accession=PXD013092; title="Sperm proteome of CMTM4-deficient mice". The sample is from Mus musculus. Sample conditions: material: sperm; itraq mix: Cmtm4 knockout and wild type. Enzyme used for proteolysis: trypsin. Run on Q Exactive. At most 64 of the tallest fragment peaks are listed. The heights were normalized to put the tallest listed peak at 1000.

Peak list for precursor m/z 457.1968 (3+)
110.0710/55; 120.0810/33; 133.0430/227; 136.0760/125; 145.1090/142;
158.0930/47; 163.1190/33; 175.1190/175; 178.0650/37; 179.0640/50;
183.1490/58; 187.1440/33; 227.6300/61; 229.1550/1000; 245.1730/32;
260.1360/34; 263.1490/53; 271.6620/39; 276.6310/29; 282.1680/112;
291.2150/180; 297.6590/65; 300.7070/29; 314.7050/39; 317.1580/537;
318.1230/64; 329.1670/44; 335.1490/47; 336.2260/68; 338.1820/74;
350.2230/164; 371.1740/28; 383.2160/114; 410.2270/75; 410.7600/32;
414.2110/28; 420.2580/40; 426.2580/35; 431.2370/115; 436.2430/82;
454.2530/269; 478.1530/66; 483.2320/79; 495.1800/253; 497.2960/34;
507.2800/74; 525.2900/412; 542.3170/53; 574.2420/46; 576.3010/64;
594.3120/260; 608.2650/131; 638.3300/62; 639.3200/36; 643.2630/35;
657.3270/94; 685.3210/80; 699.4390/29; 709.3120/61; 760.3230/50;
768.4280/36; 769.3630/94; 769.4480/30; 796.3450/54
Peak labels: 317.16 = b2; 495.18 = y3; 133.04 = imm. C(cam); 175.12 = y1; 145.11 = whole tag; 608.27 = y4; 478.15 = y3-NH3; 318.12 = y2-NH3; 709.31 = y5; 796.35 = y6; 335.15 = y2; 158.09 = y1-NH3; 574.24 = b4; 643.26 = b5-H2O; 414.21 = b3
Best match: [iTRAQ4plex]-GDPC[Carbamidomethyl]STIC[Carbamidomethyl]C[Carbamidomethyl]R
Match confidence: firm
Monoisotopic mass: 1368.5706 Da
Matched intensity: 29%
Measured neutral mass: 1368.569 Da